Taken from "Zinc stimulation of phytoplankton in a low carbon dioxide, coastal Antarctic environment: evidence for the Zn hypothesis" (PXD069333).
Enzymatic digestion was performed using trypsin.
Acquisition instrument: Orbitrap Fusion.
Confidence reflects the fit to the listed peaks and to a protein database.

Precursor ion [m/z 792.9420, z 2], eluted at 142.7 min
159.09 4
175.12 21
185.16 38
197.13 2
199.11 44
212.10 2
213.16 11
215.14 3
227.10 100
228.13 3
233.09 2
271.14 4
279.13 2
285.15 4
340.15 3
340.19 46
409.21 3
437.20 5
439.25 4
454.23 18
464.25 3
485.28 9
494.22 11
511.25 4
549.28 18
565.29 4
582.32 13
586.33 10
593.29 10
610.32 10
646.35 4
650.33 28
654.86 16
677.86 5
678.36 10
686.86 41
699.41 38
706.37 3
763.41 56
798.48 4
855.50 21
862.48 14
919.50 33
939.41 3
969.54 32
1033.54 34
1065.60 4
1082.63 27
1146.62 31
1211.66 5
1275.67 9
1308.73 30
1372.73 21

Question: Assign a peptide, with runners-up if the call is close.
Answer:
* VIPELNGVLTGM[Oxidation]AVR - 0.99

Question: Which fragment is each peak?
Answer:
mz,ion
175.12,y1+
549.28,y5+
650.33,y6+
763.41,y7+
862.48,y8+
919.50,y9+
1033.54,y10+
1146.62,y11+
1275.67,y12+
1372.73,y13+
686.86,y13++
213.16,b2+
439.25,b4+
485.28,y5-CH4SO+
586.33,y6-CH4SO+
699.41,y7-CH4SO+
798.48,y8-CH4SO+
855.50,y9-CH4SO+
969.54,y10-CH4SO+
1082.63,y11-CH4SO+
1211.66,y12-CH4SO+
654.86,y13-CH4SO++
677.86,y13-H2O++
678.36,y13-NH3++
706.37,b7-NH3+
185.16,a2+
197.13,internal LT-H2O
199.11,internal PE-CO
215.14,internal LT
227.10,internal PE
228.13,internal LN
271.14,internal NGV
285.15,internal LNG
340.19,internal IPE
454.23,internal PELN
511.25,internal PELNG
610.32,internal PELNGV

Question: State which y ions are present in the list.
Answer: y1, y5, y6, y7, y8, y9, y10, y11, y12 and y13.

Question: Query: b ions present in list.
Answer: b2 and b4.

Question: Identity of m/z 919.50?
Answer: m/z 919.50 is assigned as y9+, that is, the last 9 residues (GVLTGMAVR), charge 1+.